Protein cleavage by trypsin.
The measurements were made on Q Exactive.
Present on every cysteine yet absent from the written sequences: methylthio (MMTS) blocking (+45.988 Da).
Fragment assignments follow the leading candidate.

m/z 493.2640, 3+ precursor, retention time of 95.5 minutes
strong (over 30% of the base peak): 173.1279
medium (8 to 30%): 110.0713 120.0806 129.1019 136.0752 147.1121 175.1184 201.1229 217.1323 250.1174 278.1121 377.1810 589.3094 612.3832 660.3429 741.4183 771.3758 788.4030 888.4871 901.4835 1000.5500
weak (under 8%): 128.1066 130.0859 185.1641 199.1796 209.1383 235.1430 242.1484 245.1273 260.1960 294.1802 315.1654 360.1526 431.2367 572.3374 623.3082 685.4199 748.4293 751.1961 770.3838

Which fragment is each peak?
147.1121 y1, 294.1802 y2, 431.2367 y3, 589.3094 y5, 660.3429 y6, 788.4030 y7, 901.4835 y8, 1000.5500 y9, 201.1229 b2, 315.1654 b3, 129.1019 y1-H2O, 130.0859 y1-NH3, 770.3838 y7-H2O, 771.3758 y7-NH3, 173.1279 a2, 242.1484 internal-IQ, 250.1174 internal-NY-CO, 278.1121 internal-NY, 377.1810 internal-NYV, 110.0713 immonium H, 120.0806 immonium F, 136.0752 immonium Y

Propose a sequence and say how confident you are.
SINYVIQAGTHFK (confidence 0.99)

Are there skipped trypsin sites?
No missed cleavages.